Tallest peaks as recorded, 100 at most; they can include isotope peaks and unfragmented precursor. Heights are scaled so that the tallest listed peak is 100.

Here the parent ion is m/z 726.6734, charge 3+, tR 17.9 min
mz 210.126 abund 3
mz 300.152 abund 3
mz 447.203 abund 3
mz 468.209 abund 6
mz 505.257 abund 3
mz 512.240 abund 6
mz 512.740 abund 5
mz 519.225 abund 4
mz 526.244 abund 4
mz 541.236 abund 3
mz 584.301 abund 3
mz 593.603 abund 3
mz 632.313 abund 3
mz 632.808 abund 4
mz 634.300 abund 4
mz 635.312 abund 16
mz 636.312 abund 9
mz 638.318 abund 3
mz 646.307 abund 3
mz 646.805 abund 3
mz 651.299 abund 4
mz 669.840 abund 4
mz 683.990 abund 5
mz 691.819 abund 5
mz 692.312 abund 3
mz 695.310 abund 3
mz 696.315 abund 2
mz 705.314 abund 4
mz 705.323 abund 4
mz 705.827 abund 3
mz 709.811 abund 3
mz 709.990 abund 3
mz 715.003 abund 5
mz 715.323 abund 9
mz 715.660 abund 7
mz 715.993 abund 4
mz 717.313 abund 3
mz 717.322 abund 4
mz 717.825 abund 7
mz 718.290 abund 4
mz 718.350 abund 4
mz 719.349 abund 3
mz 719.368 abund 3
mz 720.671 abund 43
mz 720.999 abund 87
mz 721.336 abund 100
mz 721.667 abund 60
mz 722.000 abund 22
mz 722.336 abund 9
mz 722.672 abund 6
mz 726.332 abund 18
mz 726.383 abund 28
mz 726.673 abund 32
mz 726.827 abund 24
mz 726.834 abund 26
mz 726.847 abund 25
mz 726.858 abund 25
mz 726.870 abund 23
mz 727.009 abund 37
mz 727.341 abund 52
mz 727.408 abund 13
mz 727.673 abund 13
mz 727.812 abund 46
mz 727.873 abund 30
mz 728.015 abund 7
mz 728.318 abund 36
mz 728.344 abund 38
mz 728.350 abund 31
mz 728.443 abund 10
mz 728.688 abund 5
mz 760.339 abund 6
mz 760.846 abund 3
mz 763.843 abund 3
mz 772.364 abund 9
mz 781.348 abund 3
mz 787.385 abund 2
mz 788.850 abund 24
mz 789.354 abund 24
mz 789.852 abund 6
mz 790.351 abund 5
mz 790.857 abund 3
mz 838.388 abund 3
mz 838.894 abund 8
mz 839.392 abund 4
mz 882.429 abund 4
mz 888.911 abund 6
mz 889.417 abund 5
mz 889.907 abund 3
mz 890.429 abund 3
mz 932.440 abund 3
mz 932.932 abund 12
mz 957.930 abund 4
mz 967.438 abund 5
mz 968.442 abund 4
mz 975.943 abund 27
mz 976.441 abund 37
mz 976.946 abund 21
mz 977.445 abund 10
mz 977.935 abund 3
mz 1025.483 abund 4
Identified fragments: 635.312 (y5), 772.364 (y6 +H), 512.240 (y8++ +HN), 634.300 (y10++ +LM), 691.819 (y11++ +D), 760.339 (y12++ +H), 788.850 (y13++ +G), 838.388 (y14++ +V), 888.911 (y15++ +T), 932.440 (y16++ +S), 975.943 (y17++ +S), 1025.483 (y18++ +V), 683.990 (y18+++), 967.438 (y17-NH3++), 210.126 (b2-H2O), 584.301 (b6-H2O), 447.203 (b9-H2O++), 695.310 (b13-NH3++), 763.843 (b14-NH3++), 720.671 (parent-H2O+++), 720.999 (parent-NH3+++), 726.673 (parent+++), 512.740 (y8++ iso1), 636.312 (y5 iso1), 721.336 (parent-NH3+++ iso1), 721.667 (parent-NH3+++ iso2), 722.000 (parent-NH3+++ iso3), 760.846 (y12++ iso1), 789.354 (y13++ iso1), 789.852 (y13++ iso2), 790.351 (y13++ iso3), 889.417 (y15++ iso1), 976.441 (y17++ iso1), 976.946 (y17++ iso2), 977.445 (y17++ iso3)
Leading candidate: QVSSTVGHDLMHNHPYAER [99%]
Chemical formula: C92H140N30O30S
Bond coverage: 12 of 18
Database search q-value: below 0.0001
Precursor neutral mass: 2176.998 Da
Order taken from the database: L10-M11, H12-N13, P15-R19

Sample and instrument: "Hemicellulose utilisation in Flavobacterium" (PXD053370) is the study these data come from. Material from Flavobacterium sp. F52 was analysed. The sample: strain: DSM2064 (UW101); material: whole cells; medium: minimal A medium with xyloglucan. The proteins were cleaved with trypsin. Tandem mass spectra were obtained on Orbitrap Fusion.